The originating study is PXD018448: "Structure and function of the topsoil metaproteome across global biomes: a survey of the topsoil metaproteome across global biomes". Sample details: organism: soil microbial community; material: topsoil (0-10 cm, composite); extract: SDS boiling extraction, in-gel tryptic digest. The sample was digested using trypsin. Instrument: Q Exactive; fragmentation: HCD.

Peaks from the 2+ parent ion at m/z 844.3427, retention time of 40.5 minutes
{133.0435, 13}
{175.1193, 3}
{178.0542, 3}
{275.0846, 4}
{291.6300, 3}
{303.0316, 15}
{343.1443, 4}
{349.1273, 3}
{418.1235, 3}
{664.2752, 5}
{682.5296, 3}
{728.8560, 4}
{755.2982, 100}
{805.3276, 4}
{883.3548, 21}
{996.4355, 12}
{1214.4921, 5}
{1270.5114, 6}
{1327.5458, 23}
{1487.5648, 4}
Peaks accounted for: 133.0435 -> immonium C(cam), 175.1193 -> y1, 343.1443 -> b3-18, 418.1235 -> int. PC(cam)C(cam), 664.2752 -> y11^2, 755.2982 -> y5, 805.3276 -> b8, 883.3548 -> y6, 996.4355 -> y7, 1270.5114 -> y10, 1327.5458 -> y11, 1487.5648 -> y12
Peptide: LSC(cam)GGGC(cam)LQPC(cam)C(cam)YR
Estimated confidence: 99%
Molecular formula: C66H106N22O22S4; Precursor error: -1.6 ppm; Bonds covered: 7 of 13; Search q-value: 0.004; Specificity: one end was not made by the enzyme; Stretches of unproven order: L1-S2, G5-C7, P10-Y13